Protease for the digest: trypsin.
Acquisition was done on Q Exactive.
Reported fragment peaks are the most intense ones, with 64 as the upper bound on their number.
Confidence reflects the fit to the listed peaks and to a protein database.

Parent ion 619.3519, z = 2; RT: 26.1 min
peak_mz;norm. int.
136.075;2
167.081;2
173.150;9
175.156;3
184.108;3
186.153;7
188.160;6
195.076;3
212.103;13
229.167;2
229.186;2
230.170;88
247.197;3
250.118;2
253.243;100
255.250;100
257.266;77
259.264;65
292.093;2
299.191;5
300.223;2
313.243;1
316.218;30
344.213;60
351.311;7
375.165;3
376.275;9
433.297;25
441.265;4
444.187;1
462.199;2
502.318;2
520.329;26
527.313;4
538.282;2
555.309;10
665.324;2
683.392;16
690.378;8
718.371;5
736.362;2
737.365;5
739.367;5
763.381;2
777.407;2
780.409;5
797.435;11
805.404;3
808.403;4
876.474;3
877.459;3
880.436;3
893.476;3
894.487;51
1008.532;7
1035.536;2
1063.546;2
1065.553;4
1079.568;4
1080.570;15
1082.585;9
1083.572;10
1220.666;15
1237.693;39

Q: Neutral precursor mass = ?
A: By the relation M = (m/z − 1.00728) × 2, M is 1236.689 Da.

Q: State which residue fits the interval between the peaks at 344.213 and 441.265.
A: Peak-to-peak difference 97.052; matches proline (P), residue mass 97.053.

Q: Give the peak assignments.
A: immonium Y at 136.08; intact tag at 230.17; a1 at 316.22; b1 at 344.21; int. PNY at 375.17; y1 at 376.28; y2 at 433.30; b2 at 441.27; int. PNYS at 462.20; y3-H2O at 502.32; y3 at 520.33; a3 at 527.31; b3-NH3 at 538.28; b3 at 555.31; y4 at 683.39; a4 at 690.38; b4 at 718.37; a5 at 777.41; y5-NH3 at 780.41; y5 at 797.44; b5 at 805.40; y6-H2O at 876.47; y6-NH3 at 877.46; y6 at 894.49; precursor at 1237.69

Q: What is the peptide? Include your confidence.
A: (tmt)-NPNYSGK(tmt), probability 99%

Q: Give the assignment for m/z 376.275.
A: The signal at m/z 376.275 is annotated y1: the last residue (K), charge 1+.